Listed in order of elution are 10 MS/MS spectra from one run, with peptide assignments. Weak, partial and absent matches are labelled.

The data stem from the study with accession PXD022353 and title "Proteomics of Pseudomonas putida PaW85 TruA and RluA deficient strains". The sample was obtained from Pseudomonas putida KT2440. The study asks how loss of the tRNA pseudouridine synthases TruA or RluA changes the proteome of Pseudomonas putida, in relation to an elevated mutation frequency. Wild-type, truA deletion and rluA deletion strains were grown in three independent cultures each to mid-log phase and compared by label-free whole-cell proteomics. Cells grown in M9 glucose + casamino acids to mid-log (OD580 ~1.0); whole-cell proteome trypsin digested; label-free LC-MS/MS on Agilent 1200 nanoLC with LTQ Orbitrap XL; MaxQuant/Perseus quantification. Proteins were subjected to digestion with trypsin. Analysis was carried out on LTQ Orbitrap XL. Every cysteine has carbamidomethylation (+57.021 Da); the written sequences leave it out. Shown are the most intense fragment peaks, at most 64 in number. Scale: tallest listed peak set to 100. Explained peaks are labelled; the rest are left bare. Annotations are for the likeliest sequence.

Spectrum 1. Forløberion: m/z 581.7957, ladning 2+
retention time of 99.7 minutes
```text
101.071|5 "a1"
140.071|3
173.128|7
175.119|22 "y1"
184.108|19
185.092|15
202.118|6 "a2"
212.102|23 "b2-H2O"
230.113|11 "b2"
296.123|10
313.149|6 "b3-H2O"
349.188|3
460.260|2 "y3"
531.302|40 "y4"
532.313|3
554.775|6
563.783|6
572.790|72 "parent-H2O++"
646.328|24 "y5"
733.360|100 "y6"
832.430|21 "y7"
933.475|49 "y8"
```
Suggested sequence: QTTVSDAWVR
Conf.: 0.99
Matched intensity: 84%
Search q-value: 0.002
Protein match: Transporter (PP_2380, Q88KB0)
Position in protein: 25-34
Precursor neutral mass: 1161.577 Da

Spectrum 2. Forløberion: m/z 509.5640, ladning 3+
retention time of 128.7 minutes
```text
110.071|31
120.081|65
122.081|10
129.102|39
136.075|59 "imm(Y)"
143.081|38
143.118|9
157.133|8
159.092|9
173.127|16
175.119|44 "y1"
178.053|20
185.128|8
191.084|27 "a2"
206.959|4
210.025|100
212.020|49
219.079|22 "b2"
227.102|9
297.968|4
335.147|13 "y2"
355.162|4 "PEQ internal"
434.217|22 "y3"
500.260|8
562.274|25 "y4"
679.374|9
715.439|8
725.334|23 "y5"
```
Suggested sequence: SMLDPEQYQVCR as its M+1 isotope
Conf.: 0.90
Lower-ranked matches: AM[+15.9949]LDPEQYQVCR as its M+1 isotope [0.10]
Matched intensity: 35%
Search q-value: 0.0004
Protein match: Peptide methionine sulfoxide reductase MsrB (msrB, Q88LQ6)
Position in protein: 13-24
Precursor neutral mass: 1525.670 Da (M+1 peak)

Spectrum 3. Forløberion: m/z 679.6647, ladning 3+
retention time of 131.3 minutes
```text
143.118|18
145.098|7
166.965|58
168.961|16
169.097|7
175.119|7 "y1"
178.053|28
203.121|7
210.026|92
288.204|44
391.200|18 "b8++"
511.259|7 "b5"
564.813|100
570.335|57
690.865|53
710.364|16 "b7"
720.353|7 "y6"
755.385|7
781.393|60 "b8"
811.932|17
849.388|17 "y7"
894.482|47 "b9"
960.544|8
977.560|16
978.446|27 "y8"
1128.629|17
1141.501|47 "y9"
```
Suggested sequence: RGAPEAQALYEETEESVR as its M+2 isotope
Conf.: 0.90
Matched intensity: 31%
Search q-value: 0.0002
Protein match: Heat shock protein 15 (hslR, Q88R83)
Position in protein: 78-95
Precursor neutral mass: 2035.972 Da (M+2 peak)

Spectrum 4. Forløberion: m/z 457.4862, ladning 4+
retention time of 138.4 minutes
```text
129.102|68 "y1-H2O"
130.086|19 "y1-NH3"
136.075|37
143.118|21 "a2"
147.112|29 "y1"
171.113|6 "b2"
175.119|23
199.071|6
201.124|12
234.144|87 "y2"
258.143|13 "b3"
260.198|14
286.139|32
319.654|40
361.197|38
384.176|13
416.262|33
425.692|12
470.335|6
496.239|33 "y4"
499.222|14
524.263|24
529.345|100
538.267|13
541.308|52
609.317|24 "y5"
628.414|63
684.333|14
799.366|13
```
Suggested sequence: IGSEARKDMEVLFDSK as its M+2 isotope
Conf.: 0.90
Matched intensity: 35%
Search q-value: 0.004
Protein match: GTPase Era (era, Q88MY4)
Position in protein: 259-274
Precursor neutral mass: 1825.916 Da (M+2 peak)

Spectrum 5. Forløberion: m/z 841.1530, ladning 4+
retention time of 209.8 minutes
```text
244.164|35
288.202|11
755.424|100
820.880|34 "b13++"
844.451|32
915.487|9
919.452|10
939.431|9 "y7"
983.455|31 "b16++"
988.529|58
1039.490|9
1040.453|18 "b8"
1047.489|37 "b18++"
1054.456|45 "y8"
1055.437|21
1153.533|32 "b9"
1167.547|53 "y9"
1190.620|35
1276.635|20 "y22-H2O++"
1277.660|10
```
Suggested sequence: YFHDLNSYIKETEPVEAGVLDMNRYENL as its M+2 isotope
Conf.: 0.90
Matched intensity: 46%
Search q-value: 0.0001
Protein match: Esterified fatty acid cis/trans isomerase (cti, Q88KB4)
Position in protein: 739-766
Precursor neutral mass: 3360.583 Da (M+2 peak)

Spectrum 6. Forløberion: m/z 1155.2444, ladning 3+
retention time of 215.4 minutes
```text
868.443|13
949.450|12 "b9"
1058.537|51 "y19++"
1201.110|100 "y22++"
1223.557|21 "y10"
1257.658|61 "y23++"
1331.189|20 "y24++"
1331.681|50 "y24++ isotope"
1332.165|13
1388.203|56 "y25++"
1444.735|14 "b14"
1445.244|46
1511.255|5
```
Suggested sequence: VGESAMLNFIGEVPAVDKVVAIGDCHLHHYGK as its M+1 isotope
Conf.: 0.55
Lower-ranked matches: another sequence or form [0.45]
Precursor neutral mass: 3462.711 Da (M+1 peak)

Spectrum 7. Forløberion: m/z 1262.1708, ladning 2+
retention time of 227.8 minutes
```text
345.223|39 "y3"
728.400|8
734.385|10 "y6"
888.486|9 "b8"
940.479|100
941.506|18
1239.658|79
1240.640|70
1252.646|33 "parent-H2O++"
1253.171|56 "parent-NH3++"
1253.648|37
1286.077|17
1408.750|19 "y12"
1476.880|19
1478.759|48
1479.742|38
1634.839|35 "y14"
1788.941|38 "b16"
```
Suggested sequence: SVFTPVTRPELETFLAPYELGR as its M+1 isotope
Conf.: 0.60
Lower-ranked matches: another sequence or form [0.40]
Precursor neutral mass: 2522.327 Da (M+1 peak)

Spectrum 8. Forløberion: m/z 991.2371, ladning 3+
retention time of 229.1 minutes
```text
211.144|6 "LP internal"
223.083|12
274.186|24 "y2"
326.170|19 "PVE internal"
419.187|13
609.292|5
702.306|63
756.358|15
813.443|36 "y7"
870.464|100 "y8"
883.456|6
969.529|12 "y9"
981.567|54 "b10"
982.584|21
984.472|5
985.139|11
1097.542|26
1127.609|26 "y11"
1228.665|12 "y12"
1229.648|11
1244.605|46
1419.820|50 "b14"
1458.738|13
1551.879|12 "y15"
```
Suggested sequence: KAQLVIEGAAPVELPILTGTVGPDVIDVR as its M+1 isotope
Conf.: 0.90
Matched intensity: 59%
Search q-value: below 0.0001
Protein match: Citrate synthase (gltA, Q88FA4)
Position in protein: 5-33
Precursor neutral mass: 2970.689 Da (M+1 peak)

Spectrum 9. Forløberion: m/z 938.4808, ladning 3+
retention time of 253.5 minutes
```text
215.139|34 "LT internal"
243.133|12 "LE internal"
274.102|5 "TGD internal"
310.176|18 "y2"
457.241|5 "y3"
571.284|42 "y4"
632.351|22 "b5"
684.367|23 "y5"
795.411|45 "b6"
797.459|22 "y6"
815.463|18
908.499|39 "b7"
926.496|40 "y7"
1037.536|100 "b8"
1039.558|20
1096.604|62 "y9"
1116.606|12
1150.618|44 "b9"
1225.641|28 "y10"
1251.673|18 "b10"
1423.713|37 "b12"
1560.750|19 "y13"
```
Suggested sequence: RFISQYLELTGDYEGLELLNFYK as its M+2 isotope
Conf.: 0.99
Matched intensity: 92%
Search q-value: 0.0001
Protein match: Aminoglycoside phosphotransferase domain-containing protein (PP_4684, Q88DY4)
Position in protein: 267-289
Precursor neutral mass: 2812.421 Da (M+2 peak)

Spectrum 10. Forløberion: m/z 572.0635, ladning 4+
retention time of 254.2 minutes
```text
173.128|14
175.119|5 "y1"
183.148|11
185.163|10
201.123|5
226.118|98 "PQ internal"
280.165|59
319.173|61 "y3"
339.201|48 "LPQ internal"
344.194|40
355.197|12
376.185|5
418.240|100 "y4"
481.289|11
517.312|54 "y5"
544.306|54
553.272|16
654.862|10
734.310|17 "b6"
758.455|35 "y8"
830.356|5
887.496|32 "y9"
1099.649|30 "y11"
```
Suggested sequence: YEVNNNLLPQLVEAGLVVSGR as its M+1 isotope
Conf.: 0.85
Lower-ranked matches: another sequence or form [0.15]
Matched intensity: 66%
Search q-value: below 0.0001
Protein match: CTP synthase (pyrG, Q88MG1)
Position in protein: 470-490
Precursor neutral mass: 2284.225 Da (M+1 peak)